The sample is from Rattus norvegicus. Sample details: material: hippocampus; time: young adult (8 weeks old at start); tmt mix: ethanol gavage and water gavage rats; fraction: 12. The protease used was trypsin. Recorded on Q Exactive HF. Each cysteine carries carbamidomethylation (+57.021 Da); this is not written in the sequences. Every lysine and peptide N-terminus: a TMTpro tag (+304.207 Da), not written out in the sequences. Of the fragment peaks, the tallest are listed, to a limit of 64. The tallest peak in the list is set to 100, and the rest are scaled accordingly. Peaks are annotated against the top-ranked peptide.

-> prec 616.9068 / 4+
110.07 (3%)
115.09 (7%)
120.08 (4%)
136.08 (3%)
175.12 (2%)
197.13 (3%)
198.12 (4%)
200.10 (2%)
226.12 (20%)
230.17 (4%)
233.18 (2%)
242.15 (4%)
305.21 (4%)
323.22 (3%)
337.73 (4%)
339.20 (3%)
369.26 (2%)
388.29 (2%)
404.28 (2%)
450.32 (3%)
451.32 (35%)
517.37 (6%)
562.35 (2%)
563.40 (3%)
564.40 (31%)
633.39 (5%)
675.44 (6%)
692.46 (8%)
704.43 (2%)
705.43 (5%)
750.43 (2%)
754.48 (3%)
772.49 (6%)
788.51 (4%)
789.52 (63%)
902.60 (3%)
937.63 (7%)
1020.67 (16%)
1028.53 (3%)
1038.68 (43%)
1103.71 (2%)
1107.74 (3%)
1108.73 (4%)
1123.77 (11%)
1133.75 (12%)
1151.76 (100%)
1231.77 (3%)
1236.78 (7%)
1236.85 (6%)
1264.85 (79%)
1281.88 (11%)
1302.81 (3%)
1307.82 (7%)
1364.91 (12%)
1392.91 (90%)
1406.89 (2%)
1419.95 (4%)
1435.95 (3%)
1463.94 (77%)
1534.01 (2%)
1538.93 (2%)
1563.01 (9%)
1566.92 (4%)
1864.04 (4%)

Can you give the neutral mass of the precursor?
Mass (neutral) 2463.598 Da, computed as (m/z − 1.00728) × 4.

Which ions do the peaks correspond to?
1151.76 b5
1392.91 b7
1264.85 b6
1463.94 b8
789.52 y4
1038.68 b4
451.32 y1
564.40 y2
226.12 internal PQ
1020.67 b4-H2O
1364.91 a7
1133.75 b5-H2O
1123.77 a5
1563.01 b9
692.46 y3
937.63 b3
1236.85 a6
675.44 y3-NH3
772.49 y4-NH3
305.21 whole tag
242.15 internal LQ
198.12 internal PQ-CO
1435.95 a8
339.20 internal LPQ
902.60 y5
200.10 internal QA
369.26 b1^2

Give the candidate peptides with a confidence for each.
KSLTLLQAVLPQIK (0.99)

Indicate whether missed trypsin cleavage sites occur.
1, located after K1.